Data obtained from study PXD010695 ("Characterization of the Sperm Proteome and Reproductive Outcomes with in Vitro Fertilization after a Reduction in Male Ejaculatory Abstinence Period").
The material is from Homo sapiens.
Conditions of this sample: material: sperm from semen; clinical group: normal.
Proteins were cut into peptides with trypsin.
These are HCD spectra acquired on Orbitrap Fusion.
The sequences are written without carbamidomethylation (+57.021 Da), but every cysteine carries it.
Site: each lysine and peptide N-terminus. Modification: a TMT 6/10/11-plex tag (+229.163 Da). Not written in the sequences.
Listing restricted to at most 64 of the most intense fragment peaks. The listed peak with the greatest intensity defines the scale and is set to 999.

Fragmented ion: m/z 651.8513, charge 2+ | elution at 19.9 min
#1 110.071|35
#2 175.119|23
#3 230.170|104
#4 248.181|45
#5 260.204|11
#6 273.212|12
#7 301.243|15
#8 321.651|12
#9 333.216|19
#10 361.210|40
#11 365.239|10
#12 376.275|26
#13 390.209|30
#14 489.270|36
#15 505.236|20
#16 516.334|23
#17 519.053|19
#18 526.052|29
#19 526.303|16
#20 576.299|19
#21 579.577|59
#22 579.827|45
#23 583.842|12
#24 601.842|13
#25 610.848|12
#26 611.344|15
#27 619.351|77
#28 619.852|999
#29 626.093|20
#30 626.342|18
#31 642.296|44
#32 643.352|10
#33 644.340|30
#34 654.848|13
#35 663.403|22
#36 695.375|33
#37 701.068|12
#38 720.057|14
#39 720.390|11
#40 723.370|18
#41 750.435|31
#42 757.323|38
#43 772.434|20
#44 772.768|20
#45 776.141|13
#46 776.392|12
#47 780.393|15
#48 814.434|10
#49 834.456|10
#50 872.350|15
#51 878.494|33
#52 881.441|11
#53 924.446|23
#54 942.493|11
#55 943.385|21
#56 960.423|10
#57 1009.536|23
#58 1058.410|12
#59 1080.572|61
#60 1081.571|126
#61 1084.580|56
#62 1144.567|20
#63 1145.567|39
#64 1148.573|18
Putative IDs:
#1 MQSFGM[Oxidation]K (90%)
PTMs: oxidation on M6
Monoisotopic mass: 1301.6878 Da
Precursor mass error: +0.2 ppm
Backbone bonds with an ion: 6 of 6
Source protein: D-3-phosphoglycerate dehydrogenase (PHGDH, O43175)
Position in protein: 164-170
Organism: Homo sapiens
Measured neutral mass: 1301.688 Da
Fragment matches: 230.170 cleaved tag | 333.216 a1 | 361.210 b1 | 376.275 y1 | 489.270 b2 | 516.334 y3-CH4SO | 576.299 b3 | 619.852 parent-CH4SO²⁺ | 663.403 y4-CH4SO | 695.375 a4 | 723.370 b4 | 750.435 y5-CH4SO | 780.393 b5 | 814.434 y5 | 878.494 y6-CH4SO | 942.493 y6